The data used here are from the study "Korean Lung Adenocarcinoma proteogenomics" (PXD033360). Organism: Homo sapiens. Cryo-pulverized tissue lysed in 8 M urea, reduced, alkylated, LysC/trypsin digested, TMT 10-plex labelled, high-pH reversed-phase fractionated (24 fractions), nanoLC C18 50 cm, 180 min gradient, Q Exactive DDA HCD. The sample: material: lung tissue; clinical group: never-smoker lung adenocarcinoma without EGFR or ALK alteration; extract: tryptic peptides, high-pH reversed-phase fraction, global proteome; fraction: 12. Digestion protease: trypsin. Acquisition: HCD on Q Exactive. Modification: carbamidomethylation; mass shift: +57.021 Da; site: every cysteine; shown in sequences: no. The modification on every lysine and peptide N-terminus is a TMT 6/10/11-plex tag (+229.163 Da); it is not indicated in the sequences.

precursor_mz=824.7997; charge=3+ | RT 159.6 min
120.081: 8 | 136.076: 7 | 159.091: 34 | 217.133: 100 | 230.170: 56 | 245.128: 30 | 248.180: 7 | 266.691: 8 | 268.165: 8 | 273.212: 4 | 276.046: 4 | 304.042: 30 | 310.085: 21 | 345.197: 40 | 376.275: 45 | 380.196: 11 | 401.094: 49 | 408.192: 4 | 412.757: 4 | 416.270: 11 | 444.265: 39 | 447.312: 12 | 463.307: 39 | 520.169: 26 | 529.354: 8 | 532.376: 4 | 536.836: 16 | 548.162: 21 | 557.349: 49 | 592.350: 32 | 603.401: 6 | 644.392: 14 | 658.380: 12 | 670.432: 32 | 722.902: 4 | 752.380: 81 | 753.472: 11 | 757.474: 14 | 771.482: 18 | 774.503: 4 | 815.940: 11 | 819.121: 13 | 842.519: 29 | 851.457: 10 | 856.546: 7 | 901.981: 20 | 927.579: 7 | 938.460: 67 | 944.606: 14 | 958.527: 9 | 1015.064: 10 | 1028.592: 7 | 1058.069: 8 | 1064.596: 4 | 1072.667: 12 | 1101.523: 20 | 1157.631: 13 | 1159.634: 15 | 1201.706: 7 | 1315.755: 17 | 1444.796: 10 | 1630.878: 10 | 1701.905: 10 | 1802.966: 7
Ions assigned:
y1	376.275
y2	532.376
y2 2+	266.691
y4	774.503
y6	944.606
y7	1072.667
y7 2+	536.836
y8	1201.706
y9	1315.755
y9 2+	658.380
y10	1444.796
y10 2+	722.902
y11	1630.878
y11 2+	815.940
y12	1701.905
y12 2+	851.457
y13	1802.966
y13 2+	901.981
y14 2+	958.527
y15 2+	1015.064
y16 2+	1064.596
b1	345.197
b2	444.265
b3	557.349
b4	670.432
b5	771.482
b6	842.519
b7	1028.592
b8	1157.631
y3-NH3	644.392
y4-NH3	757.474
y5-NH3	856.546
y6-NH3	927.579
y8-H2O 2+	592.350
b5-H2O	753.472
a2	416.270
a3	529.354
precursor-NH3 3+	819.121
imm W	159.091
whole tag	230.170
Rank 1: DVLLTAWENEQAVIERK
P(correct): 99%
Precursor mass error: -0.7 ppm
Bond coverage: 14 of 16
Protein match: DNA repair protein complementing XP-C cells (XPC, Q01831)
Protein positions: 819-835
Protein's organism: Homo sapiens
Order not shown by the fragments: A12-V13, I14-E15